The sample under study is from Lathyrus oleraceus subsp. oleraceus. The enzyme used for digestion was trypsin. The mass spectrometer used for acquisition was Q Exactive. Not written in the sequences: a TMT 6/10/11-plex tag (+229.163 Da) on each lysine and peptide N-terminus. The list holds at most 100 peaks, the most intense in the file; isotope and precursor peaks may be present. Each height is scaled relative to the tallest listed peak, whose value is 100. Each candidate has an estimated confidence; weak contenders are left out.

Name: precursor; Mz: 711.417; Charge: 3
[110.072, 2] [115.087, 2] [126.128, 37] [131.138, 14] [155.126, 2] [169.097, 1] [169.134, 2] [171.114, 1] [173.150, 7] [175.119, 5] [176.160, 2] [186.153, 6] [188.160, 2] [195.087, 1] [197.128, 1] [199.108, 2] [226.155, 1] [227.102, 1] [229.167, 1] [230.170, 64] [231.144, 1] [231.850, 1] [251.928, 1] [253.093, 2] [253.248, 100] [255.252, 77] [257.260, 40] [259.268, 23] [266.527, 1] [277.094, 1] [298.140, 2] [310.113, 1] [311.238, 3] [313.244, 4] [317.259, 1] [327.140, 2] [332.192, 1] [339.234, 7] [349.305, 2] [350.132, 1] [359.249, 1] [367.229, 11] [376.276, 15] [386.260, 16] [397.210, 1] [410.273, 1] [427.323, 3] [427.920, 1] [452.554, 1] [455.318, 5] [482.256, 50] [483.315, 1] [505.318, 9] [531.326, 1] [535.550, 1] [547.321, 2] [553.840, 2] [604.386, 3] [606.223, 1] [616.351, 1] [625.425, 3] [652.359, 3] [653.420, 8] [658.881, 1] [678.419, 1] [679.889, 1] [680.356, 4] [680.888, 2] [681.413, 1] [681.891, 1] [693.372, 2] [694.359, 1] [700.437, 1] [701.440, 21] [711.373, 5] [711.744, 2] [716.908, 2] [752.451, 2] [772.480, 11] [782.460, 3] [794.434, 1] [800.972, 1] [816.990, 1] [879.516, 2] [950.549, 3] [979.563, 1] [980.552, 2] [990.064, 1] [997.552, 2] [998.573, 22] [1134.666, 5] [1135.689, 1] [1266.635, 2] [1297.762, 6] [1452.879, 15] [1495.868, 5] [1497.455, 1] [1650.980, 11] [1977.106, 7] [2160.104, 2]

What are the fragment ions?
[(376.276, "y1"), (505.318, "y2"), (604.386, "y3"), (701.440, "y4"), (772.480, "y5"), (998.573, "y7"), (678.419, "y8++"), (1452.879, "y9"), (1650.980, "y11"), (367.229, "b1"), (482.256, "b2"), (680.356, "b4"), (1134.666, "b6"), (680.888, "b8++"), (359.249, "y1-NH3"), (980.552, "y7-H2O"), (816.990, "y11-H2O++"), (339.234, "a1"), (652.359, "a4"), (298.140, "int PEA"), (397.210, "int EAPV"), (653.420, "int PTPK"), (681.413, "int PKPE"), (752.451, "int PKPEA"), (879.516, "int PTPKPE"), (110.072, "Imm-H"), (230.170, "tag ion"), (126.128, "reporter ion"), (131.138, "reporter ion")]

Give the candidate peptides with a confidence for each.
- HDPTPKPEAPVEK (very strong)